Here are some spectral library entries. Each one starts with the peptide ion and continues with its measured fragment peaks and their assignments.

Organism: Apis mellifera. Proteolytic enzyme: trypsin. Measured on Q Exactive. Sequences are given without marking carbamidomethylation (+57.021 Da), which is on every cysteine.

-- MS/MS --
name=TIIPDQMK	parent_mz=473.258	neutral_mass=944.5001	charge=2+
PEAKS
[113.072 3] / [120.081 4] / [126.055 4] / [128.107 3] /
[130.087 6] <y(1)-NH3> / [136.076 2] / [142.122 4] / [147.113 10] <y(1)> /
[154.050 4] / [161.075 2] / [169.134 2] / [171.076 4] /
[173.128 46] / [175.119 7] / [187.144 100] <a(2)> / [189.087 11] /
[197.129 3] <b(2)-H2O> / [199.180 2] / [201.123 14] / [213.086 5] <int PD> /
[215.139 34] <b(2)> / [216.098 3] <int DQ-CO> / [217.082 7] / [234.145 4] /
[240.097 1] / [243.135 3] / [244.093 2] <int DQ> / [246.180 4] /
[257.197 13] / [258.111 2] / [278.153 4] <y(2)> / [285.227 6] /
[287.135 7] / [313.151 3] / [341.145 35] <int PDQ> / [347.229 4] /
[371.191 10] / [388.201 7] <y(3)-H2O> / [389.185 13] <y(3)-NH3> / [400.219 9] /
[406.212 7] <y(3)> / [418.265 4] / [444.191 4] / [454.230 3] <int IPDQ> /
[459.220 3] / [488.282 1] / [509.271 1] / [521.239 10] <y(4)> /
[529.307 16] / [546.325 3] / [559.321 2] / [585.271 2] /
[600.280 1] <y(5)-H2O> / [601.267 2] <y(5)-NH3> / [616.365 7] / [618.291 72] <y(5)> /
[633.357 17] / [644.324 2] / [707.533 2] / [717.392 3] /
[728.425 2] / [729.453 9] / [731.375 28] <y(6)> / [746.439 24]
How sure: 0.99

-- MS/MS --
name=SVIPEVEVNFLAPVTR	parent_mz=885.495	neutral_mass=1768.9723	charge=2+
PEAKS
[110.071 15] / [115.087 8] / [120.081 21] <imm(F)> / [129.102 20] /
[136.075 24] / [138.055 8] / [143.081 20] / [147.112 21] /
[155.081 7] / [159.091 5] / [159.112 20] <a(2)> / [169.098 6] <b(2)-H2O> /
[169.133 15] <int PV-CO> / [175.119 15] <y(1)> / [183.112 6] / [186.087 5] /
[186.123 15] <int VN-CO> / [187.107 44] <b(2)> / [197.129 15] <int PV> / [199.107 19] <int PE-CO> /
[214.118 7] <int VN> / [218.149 6] / [227.102 55] <int PE> / [257.124 41] /
[268.164 17] <int APV> / [272.169 6] / [294.179 6] / [311.171 8] /
[326.171 28] <int PEV> / [343.233 6] / [351.162 7] / [365.216 16] /
[415.230 6] / [455.208 39] / [472.220 8] / [472.286 48] <y(4)> /
[475.181 5] / [486.269 8] / [526.290 8] <b(5)> / [543.326 31] <y(5)> /
[554.276 9] <int PEVEV> / [632.272 6] / [632.376 92] / [656.405 18] <y(6)> /
[659.287 7] / [707.311 11] / [789.193 5] / [803.470 25] <y(7)> /
[818.440 7] / [819.450 27] / [867.448 42] / [868.435 10] /
[917.517 100] <y(8)> / [1016.579 55] <y(9)> / [1070.549 9] / [1145.635 47] <y(10)> /
[1146.618 24] / [1152.510 6] / [1198.594 9] / [1199.612 7] /
[1244.693 38] <y(11)> / [1373.728 18] <y(12)> / [1413.681 11] / [1470.797 98] <y(13)>
How sure: 0.99